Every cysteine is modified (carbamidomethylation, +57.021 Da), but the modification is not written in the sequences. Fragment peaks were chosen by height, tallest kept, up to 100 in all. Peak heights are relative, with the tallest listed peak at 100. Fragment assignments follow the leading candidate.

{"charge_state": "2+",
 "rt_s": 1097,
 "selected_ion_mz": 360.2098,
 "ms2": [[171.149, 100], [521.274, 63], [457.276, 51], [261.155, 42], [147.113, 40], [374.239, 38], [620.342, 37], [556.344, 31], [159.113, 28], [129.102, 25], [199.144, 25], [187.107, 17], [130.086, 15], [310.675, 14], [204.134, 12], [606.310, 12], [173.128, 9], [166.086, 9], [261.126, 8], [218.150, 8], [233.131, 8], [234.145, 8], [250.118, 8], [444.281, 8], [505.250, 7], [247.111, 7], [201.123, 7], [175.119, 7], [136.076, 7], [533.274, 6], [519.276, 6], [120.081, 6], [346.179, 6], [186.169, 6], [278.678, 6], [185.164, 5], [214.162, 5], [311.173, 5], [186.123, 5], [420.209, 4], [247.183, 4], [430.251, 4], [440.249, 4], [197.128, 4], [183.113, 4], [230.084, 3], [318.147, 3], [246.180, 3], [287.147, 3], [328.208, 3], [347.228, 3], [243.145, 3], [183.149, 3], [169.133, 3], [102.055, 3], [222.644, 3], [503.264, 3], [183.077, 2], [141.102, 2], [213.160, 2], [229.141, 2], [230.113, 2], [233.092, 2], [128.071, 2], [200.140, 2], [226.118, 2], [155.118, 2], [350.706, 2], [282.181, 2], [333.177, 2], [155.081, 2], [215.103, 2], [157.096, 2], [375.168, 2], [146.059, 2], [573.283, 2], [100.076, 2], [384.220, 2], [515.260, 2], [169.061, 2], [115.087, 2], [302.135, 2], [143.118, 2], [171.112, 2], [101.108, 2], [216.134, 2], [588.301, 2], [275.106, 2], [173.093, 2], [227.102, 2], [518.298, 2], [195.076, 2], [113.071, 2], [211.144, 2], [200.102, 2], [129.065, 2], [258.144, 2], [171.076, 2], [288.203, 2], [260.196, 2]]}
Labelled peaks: 147.113 = y1 +K | 204.134 = y2 +G | 261.155 = y3 +G | 374.239 = y4 +L | 521.274 = y5 +M[Oxidation] | 620.342 = y6 +V | 310.675 = y6^2+ | 199.144 = b2 +VV | 346.179 = b3 +M[Oxidation] | 129.102 = y1-18 | 130.086 = y1-17 | 186.123 = y2-18 | 187.107 = y2-17 | 243.145 = y3-18 | 457.276 = y5-64 | 556.344 = y6-64 | 278.678 = y6-64^2+ | 282.181 = b3-64 | 171.149 = a2 | 328.208 = precursor-64^2+ | 143.118 = int LG-28 | 171.112 = int LG | 233.131 = int M[Oxidation]L-28 | 247.111 = int VM[Oxidation] | 261.126 = int M[Oxidation]L | 318.147 = int M[Oxidation]LG | 375.168 = int M[Oxidation]LGG | 101.108 = imm(K)
What it could be: {"VVM[Oxidation]LGGK": "99%"}
Modified residues: oxidation on M3; Precursor mass error: +0.4 ppm; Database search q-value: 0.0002; Protein: Alpha-1,4 glucan phosphorylase (AXG93_1335s1250, A0A176W7D3); Taxon: Marchantia polymorpha; Observed mass: 718.405 Da; Residues the ladder does not order: none

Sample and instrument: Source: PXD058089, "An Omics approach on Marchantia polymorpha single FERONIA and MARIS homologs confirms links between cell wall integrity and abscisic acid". The sample was taken from Marchantia polymorpha. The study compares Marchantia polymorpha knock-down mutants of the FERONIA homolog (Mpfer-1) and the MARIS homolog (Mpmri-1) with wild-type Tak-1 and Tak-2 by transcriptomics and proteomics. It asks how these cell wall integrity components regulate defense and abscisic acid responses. Experimental condition: run type: fraction series; material: thallus with rhizoids; pooled conditions: Tak-1, Tak-2, Mpfer-1, Mpmri-1; extract: strong cation exchange fractionation; fraction: SCX fraction 5. Proteins were subjected to digestion with trypsin. Fragment spectra were generated by HCD and measured on Q Exactive Plus.